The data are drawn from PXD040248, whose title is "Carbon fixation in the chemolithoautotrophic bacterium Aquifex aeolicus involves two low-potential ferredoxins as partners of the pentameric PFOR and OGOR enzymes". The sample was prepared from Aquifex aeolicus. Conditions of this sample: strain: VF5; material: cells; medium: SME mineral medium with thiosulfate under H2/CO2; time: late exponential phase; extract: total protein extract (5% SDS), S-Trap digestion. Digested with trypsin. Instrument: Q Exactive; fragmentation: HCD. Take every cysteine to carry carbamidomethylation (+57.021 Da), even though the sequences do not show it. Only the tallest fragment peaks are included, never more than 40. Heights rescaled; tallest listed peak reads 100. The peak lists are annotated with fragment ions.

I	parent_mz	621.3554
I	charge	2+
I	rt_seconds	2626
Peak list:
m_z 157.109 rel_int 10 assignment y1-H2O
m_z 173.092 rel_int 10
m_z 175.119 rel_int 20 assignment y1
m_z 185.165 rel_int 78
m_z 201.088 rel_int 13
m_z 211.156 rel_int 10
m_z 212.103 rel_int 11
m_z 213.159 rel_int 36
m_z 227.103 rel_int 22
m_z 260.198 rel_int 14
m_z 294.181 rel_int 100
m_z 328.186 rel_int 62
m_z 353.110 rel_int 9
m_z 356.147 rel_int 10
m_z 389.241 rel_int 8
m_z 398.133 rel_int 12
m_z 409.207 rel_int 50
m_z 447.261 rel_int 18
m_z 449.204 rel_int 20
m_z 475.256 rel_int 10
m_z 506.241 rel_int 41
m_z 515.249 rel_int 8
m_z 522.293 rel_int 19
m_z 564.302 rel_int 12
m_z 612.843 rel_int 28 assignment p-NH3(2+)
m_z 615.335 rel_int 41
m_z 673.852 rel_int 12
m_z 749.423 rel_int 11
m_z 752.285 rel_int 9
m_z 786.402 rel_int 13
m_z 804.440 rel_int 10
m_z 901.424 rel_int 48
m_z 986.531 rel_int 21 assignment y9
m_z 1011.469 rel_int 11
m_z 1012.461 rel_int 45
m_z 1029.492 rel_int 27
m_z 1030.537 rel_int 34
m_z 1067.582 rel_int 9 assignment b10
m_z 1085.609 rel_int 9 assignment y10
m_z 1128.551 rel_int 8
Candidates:
* RVPAELSSQVR (confidence 90%)
Chemical formula: C52H92N18O17; Calculated mass: 1240.6888 Da; Error: +6.0 ppm; Bond coverage: 3 of 10; From protein: Probable inorganic carbon transporter subunit DabA (dabA, O67026); Location: 336-346; Order not shown by the fragments: P3-V10